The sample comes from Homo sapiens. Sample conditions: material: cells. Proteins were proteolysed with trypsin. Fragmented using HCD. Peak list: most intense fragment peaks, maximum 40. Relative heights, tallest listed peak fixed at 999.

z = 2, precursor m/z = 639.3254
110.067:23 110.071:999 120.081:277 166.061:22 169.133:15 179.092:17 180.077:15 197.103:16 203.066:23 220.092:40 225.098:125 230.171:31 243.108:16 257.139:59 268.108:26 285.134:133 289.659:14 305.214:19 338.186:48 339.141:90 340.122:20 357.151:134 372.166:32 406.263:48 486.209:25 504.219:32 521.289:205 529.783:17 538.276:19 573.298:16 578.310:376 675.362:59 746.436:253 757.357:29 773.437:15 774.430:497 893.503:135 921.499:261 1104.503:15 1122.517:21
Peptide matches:
- [TMTpro]-TDGPVFHSN (0.99)
Modified residues: a TMTpro tag on the N-terminus
Formula: C50[13C]7H85N13[15N]2O18
Mass error: -0.8 ppm
Bond coverage: 8 of 8
Source protein: Angiomotin (AMOT, Q4VCS5)
Position in protein: 1052-1060
Organism: Homo sapiens
Precursor neutral mass: 1276.636 Da
Cleavage: one end was not made by the enzyme
Order not shown by the fragments: none
Fragment matches: [(110.071, "immonium H"), (120.081, "immonium F"), (197.103, "int. HS-CO"), (203.066, "y2-NH3"), (220.092, "y2"), (225.098, "int. HS"), (257.139, "int. FH-CO"), (285.134, "int. FH"), (305.214, "whole tag"), (339.141, "y3-H2O"), (340.122, "y3-NH3"), (357.151, "y3"), (372.166, "int. FHS"), (406.263, "b1"), (486.209, "y4-H2O"), (504.219, "y4"), (521.289, "b2"), (529.783, "b7²⁺"), (573.298, "b8²⁺"), (578.310, "b3"), (675.362, "b4"), (746.436, "a5"), (757.357, "y7"), (774.430, "b5"), (893.503, "a6"), (921.499, "b6")]